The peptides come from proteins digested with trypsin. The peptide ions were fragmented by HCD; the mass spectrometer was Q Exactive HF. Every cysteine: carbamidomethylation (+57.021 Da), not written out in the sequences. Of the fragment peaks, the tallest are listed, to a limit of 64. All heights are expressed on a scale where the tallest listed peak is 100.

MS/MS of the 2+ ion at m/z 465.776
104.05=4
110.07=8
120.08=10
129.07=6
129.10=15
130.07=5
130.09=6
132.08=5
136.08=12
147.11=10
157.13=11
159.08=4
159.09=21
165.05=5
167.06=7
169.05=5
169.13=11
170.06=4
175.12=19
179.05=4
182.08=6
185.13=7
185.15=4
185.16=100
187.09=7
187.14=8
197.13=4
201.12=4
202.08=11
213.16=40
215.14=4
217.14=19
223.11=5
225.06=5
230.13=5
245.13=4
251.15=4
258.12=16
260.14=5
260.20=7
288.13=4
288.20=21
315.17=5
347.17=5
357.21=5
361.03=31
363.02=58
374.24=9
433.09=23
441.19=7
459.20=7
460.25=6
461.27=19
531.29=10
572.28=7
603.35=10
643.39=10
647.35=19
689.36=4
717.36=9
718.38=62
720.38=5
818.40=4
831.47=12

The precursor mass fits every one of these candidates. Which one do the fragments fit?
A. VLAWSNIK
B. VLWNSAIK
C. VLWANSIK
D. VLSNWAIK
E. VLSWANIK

A
How many b and y ions match? 8 for A, 5 for B, 6 for C, 5 for D and 6 for E.

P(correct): 99%
Fragment matches: y1 = 147.11; y2 = 260.20; y3 = 374.24; y4 = 461.27; y5 = 647.35; y6 = 718.38; y7 = 831.47; b2 = 213.16; y1-H2O = 129.10; y1-NH3 = 130.09; y3-NH3 = 357.21; a2 = 185.16; internal SNI = 315.17; internal AWSN = 459.20; imm(W) = 159.09